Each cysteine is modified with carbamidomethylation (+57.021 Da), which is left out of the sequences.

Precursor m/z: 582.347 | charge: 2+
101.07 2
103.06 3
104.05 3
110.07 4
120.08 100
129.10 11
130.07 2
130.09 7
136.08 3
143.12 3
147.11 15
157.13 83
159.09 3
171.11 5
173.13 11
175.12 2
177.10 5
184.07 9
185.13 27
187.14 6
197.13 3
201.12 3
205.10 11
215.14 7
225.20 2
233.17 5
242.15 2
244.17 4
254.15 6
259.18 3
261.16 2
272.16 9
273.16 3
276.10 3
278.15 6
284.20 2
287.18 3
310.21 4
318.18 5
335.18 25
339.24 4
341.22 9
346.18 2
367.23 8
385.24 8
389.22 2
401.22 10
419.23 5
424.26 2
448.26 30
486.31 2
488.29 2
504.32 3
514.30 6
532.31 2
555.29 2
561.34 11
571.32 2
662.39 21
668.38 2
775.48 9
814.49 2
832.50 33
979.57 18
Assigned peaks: 104.05: imm(M) | 120.08: imm(F) | 129.10: y1-H2O | 130.09: y1-NH3 | 143.12: GL-CO internal | 147.11: y1 | 157.13: a2 | 171.11: GL internal | 177.10: FG-CO internal | 185.13: b2 | 187.14: LT-CO internal | 197.13: LT-H2O internal | 205.10: FG internal | 215.14: LT internal | 233.17: LF-CO internal | 254.15: GLT-H2O internal | 261.16: LF internal | 272.16: GLT internal | 278.15: y2 | 284.20: ILG internal | 318.18: LFG internal | 335.18: y3 | 385.24: GLTI internal | 389.22: b4 | 419.23: FGLT internal | 448.26: y4 | 561.34: y5 | 662.39: y6 | 775.48: y7 | 814.49: y8-H2O | 832.50: y8 | 979.57: y9
Best candidate: ALFGLTILGMK (confidence 99%)
PTMs: none
Share of listed intensity explained: 79%
Cleavages seen: 9 of 10
Protein's organism: Neurospora crassa
Observed mass: 1162.679 Da

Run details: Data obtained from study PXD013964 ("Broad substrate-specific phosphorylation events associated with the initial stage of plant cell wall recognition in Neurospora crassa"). Biological source: Neurospora crassa. Sample details: strain: FGSC 2489; genotype: wild type; medium: Vogel's salts, pre-grown on 2% sucrose; treatment: D-xylose; dose: 2 mM; time: 2 minute. Protein cleavage by trypsin. The mass spectrometer used for acquisition was Q Exactive.